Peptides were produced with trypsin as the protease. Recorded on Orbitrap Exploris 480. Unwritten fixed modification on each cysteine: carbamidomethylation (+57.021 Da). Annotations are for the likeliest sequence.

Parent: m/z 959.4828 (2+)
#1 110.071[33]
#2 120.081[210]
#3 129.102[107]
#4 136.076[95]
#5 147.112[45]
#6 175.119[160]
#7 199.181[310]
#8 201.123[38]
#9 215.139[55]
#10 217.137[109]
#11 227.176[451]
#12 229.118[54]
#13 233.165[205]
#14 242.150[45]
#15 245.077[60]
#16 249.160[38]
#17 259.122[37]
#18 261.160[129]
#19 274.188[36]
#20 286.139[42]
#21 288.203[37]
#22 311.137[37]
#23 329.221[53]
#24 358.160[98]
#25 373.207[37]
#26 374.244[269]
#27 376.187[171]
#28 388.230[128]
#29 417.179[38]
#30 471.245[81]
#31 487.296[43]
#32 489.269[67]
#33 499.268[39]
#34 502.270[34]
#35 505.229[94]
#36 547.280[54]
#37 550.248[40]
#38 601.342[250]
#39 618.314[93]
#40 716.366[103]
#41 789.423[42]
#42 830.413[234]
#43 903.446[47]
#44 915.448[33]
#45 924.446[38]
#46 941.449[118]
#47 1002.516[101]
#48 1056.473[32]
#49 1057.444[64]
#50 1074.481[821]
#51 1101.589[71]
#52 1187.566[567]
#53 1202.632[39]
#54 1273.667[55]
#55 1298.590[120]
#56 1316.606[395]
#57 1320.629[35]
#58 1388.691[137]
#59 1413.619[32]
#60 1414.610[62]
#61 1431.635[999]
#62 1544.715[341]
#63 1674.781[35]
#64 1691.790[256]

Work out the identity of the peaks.
175.119 -> y_1+ +R, 274.188 -> y_2+ +V, 388.230 -> y_3+ +N, 487.296 -> y_4+ +V, 601.342 -> y_5+ +N, 716.366 -> y_6+ +D, 830.413 -> y_7+ +N, 1074.481 -> y_9+ +DE, 1187.566 -> y_10+ +L, 1316.606 -> y_11+ +E, 1544.715 -> y_13+ +ID, 1691.790 -> y_14+ +F, 227.176 -> b_2+ +II, 374.244 -> b_3+ +F, 941.449 -> y_8-H2O+, 1056.473 -> y_9-H2O+, 1057.444 -> y_9-NH3+, 1298.590 -> y_11-H2O+, 1413.619 -> y_12-H2O+, 199.181 -> a_2+, 201.123 -> int ID-CO, 229.118 -> int ID, 233.165 -> int IF-CO, 245.077 -> int DE, 261.160 -> int IF, 358.160 -> int IDE, 376.187 -> int FID, 471.245 -> int IDEL, 489.269 -> int IFID, 505.229 -> int FIDE, 120.081 -> immonium F

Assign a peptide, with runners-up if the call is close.
IIFIDELDENDNVNVR (99%)

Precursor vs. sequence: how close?
The m/z should be 959.4813 in theory, so the error is +1.6 ppm.

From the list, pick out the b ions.
b2 and b3.